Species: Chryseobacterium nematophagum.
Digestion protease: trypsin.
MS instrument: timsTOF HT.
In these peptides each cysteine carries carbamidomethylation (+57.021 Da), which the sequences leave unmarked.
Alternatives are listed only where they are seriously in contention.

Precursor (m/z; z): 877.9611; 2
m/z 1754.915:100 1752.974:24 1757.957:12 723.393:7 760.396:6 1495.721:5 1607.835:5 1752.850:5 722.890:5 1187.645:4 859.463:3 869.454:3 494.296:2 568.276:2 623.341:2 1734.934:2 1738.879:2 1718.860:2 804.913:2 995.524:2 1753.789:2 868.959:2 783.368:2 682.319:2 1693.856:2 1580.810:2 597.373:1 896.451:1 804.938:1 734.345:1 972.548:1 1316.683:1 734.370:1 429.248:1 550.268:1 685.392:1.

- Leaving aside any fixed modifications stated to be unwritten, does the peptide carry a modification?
  Yes: deamidation on Q10.

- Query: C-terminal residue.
  K, lysine.

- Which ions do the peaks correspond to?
  494.30: y4
623.34: y5
760.40: y6
859.46: y7
972.55: y8
1187.65: y10
1316.68: y11
722.89: y12^2+
1607.84: y13
568.28: b4
682.32: b5
783.37: b6
896.45: b7
995.52: b8
1495.72: b12
804.91: b13^2+
550.27: b4-H2O
868.96: precursor-H2O^2+
869.45: precursor-NH3^2+
1754.92: precursor
723.39: y12^2+ isotope

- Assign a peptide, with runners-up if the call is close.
  FYKENTLVHQ[+0.9840]SFIK
Confidence in the match: 0.99
Could also be: none

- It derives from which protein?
  Elongation factor Ts (tsf, A0A3M7L7Q4), residues 233 to 246.

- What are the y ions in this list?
  y4, y5, y6, y7, y8, y10, y11, y12 and y13.

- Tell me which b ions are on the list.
  b4, b5, b6, b7, b8, b12 and b13.

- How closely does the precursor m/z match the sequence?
  +2.1 ppm, based on a calculated m/z of 877.9592.